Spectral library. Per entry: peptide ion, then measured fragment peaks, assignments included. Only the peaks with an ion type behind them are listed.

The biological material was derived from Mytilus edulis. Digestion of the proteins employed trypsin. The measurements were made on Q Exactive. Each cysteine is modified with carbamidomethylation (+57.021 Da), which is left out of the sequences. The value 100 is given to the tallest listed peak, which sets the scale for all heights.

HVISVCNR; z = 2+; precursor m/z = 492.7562
72.081 (21) "Imm-V"
86.097 (23) "Imm-L/I"
110.071 (100) "Imm-H"
112.087 (4) "Imm-R-NH3"
133.043 (8) "Imm-C(cam)"
158.091 (4) "y1-NH3"
175.118 (27) "y1"
209.139 (96) "a2"
237.134 (43) "b2"
272.134 (3) "y2-NH3"
275.079 (4) "internal CN"
332.207 (14) "b3-H2O"
432.163 (9) "y3-NH3"
548.257 (4) "y4"
635.292 (24) "y5"
730.363 (4) "y6-H2O"
731.343 (5) "y6-NH3"
748.375 (94) "y6"
847.442 (29) "y7"
Estimated confidence: 99%